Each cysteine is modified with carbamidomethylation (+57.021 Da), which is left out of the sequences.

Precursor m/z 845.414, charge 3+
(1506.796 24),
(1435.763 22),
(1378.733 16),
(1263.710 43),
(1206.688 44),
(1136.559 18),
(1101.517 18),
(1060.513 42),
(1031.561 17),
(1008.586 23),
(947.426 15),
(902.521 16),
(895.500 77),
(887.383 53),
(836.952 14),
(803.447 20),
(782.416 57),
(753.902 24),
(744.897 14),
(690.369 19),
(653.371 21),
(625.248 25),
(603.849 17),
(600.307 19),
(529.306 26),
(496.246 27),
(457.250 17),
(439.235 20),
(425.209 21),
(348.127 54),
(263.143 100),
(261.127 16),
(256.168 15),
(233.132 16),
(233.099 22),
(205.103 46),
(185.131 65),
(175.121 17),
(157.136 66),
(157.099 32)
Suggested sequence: TMDIGGDKELPYLTLPHEM[+15.9949]NPF
P(correct): 0.80
Other candidates: TMDIGGDKELPYLTLPH[+15.9949]EMNPF, probability 0.05
The doubt is over which residue is modified.
Measured neutral mass: 2533.220 Da
Annotated peaks for the first candidate: a2 205.103, b2 233.099, y2 263.143, b3 348.127, internal-PHEM[+15.9949]N 625.248, y7 887.383, b9 947.426, b10 1060.513, y9 1101.517, b20 2+ 1136.559

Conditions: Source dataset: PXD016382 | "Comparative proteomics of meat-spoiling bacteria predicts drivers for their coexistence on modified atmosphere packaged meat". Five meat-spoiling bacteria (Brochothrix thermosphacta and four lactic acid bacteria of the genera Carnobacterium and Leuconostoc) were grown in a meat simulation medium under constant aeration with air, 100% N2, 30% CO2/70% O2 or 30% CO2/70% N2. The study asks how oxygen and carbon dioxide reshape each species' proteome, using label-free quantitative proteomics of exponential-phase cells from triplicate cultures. Sample details: material: bacterial cells; medium: meat simulation medium; time: exponential growth phase. Proteins were subjected to digestion with trypsin. The instrument was Q Exactive HF-X, and the fragmentation method was HCD.